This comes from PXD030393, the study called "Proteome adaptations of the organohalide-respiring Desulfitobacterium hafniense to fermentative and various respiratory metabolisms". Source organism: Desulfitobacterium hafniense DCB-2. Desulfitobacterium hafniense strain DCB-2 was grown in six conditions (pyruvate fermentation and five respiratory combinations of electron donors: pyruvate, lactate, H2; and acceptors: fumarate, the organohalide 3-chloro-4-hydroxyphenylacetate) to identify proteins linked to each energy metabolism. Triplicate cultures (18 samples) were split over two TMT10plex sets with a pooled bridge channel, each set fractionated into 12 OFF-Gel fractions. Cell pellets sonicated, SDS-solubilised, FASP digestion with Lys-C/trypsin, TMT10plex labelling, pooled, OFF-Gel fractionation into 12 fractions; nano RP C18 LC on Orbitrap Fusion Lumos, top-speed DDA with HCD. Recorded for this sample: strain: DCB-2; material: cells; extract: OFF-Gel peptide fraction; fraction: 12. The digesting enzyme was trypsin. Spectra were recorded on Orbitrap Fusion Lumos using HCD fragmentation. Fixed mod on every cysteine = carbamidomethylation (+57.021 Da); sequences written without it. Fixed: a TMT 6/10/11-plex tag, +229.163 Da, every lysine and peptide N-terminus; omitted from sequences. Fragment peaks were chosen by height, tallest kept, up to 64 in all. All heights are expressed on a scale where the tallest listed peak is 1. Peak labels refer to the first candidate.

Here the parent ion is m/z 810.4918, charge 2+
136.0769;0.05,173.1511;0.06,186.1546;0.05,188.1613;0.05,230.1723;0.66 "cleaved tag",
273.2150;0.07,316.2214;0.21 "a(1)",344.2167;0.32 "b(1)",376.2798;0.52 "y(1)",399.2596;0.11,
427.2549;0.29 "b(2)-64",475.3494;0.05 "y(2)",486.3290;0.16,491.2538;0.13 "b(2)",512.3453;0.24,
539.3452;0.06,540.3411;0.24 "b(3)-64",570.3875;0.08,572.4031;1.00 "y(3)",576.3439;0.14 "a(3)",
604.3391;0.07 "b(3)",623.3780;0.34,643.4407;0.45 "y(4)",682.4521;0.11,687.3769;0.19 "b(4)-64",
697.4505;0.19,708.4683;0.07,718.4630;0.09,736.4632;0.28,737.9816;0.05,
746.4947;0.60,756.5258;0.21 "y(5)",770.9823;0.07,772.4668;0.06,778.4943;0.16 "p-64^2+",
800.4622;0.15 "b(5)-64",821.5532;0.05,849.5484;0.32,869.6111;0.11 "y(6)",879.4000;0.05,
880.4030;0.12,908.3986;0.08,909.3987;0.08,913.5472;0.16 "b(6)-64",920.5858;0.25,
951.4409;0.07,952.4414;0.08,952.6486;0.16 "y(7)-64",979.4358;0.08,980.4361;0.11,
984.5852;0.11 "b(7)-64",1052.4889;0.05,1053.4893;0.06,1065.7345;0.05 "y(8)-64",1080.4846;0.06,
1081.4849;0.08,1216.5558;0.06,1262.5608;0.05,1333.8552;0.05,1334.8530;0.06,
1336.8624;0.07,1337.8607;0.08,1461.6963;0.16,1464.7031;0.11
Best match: NM[Oxidation]IM[Oxidation]ILAPVK, 99%
Theoretical neutral mass: 1618.9556 Da
Explained intensity: 52%
Bonds covered: 9 of 9
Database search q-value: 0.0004
Source protein: Translation initiation factor IF-3 (infC, B8FZK0)
Precursor neutral mass: 1618.969 Da
Order not fixed by the main ion series: none